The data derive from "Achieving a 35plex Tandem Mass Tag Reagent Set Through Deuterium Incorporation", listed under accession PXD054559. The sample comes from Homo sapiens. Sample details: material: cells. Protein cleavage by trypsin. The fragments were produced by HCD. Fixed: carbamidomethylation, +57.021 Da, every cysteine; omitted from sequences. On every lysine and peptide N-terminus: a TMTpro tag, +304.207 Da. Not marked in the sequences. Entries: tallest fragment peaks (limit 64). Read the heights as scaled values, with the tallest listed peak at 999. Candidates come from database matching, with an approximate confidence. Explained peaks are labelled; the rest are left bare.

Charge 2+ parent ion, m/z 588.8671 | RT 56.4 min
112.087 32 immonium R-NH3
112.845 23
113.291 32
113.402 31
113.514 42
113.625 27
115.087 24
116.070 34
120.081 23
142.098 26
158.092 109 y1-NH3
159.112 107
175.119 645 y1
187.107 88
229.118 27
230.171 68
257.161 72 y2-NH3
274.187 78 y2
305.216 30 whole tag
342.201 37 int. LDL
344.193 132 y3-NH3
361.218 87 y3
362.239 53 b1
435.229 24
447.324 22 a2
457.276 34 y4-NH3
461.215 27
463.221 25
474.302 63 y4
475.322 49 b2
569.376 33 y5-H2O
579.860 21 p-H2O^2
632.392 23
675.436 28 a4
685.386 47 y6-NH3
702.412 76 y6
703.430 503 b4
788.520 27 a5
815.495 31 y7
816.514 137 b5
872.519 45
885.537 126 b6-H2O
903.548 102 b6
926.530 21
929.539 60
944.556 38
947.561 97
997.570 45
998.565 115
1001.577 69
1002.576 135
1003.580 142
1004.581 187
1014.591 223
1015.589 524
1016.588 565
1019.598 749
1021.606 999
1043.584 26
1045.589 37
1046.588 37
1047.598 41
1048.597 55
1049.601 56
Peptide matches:
1) GLDLISVR (99%)
Calculated monoisotopic mass: 1175.7199 Da; Precursor mass error: -0.2 ppm; Bond coverage: 6 of 7; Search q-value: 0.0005; From protein: Probable ATP-dependent RNA helicase DDX59 (DDX59, Q5T1V6); Protein positions: 508-515; Residues whose order the peaks leave open: D3-L4